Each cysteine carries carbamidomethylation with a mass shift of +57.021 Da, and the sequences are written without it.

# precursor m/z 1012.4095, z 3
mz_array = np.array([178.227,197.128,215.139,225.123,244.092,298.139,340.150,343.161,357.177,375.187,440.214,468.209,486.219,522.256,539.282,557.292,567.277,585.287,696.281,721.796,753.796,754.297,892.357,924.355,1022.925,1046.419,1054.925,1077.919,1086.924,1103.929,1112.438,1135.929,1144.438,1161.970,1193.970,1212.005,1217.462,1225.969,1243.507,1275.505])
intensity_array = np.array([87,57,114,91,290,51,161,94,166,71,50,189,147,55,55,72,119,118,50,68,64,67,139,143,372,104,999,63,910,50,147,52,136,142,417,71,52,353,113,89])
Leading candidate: ELDQVYDPNNPEDDM[Oxidation]EERYEEM[Oxidation]SR, 0.90
PTMs: oxidation on M15 and oxidation on M22
Precursor error: -0.5 ppm
Explained intensity: 82%
Backbone bonds with an ion: 7 of 23
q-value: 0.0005
Measured neutral mass: 3034.207 Da
Stretches of unproven order: E1-Q4, P8-N10, P11-D13, M15-R24
Fragment matches: 696.281 y10++; 753.796 y11++; 924.355 y14++; 1086.924 y17++; 1144.438 y18++; 1225.969 y19++; 1275.505 y20++; 486.219 b4; 585.287 b5; 721.796 y11-CH4SO++; 892.357 y14-CH4SO++; 1054.925 y17-CH4SO++; 1077.919 y17-H2O++; 1112.438 y18-CH4SO++; 1135.929 y18-NH3++; 1193.970 y19-CH4SO++; 1217.462 y19-NH3++; 1243.507 y20-CH4SO++; 225.123 b2-H2O; 340.150 b3-H2O; 468.209 b4-H2O; 567.277 b5-H2O; 215.139 a2; 557.292 a5; 244.092 DQ internal; 343.161 DQV internal; 357.177 LDQ internal; 754.297 y11++ iso1

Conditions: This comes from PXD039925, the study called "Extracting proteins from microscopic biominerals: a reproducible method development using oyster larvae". Source organism: Magallana hongkongensis. Conditions of this sample: material: larval shell; time: larva. Digestion enzyme: trypsin. Acquired on Orbitrap Fusion Lumos with HCD.